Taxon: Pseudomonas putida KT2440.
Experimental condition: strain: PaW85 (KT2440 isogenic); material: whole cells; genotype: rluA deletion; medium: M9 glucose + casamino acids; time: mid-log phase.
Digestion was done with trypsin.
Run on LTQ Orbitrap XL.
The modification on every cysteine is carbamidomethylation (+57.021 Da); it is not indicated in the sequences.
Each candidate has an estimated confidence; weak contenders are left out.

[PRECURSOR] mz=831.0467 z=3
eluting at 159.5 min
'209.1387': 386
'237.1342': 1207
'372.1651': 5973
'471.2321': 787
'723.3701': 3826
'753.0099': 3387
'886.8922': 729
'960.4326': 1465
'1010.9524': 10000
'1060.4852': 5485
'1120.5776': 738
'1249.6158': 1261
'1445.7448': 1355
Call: YAHVTFFFSGGREEPFEGEER - about even
Observed mass: 2490.118 Da
Peak annotations:
'209.1387': 386 [int(HV-CO)]
'237.1342': 1207 [int(HV)]
'372.1651': 5973 [b3]
'471.2321': 787 [b4]
'723.3701': 3826 [?]
'753.0099': 3387 [y19^3+]
'886.8922': 729 [y15^2+]
'960.4326': 1465 [y16^2+]
'1010.9524': 10000 [y17^2+]
'1060.4852': 5485 [y18^2+]
'1120.5776': 738 [?]
'1249.6158': 1261 [?]
'1445.7448': 1355 [?]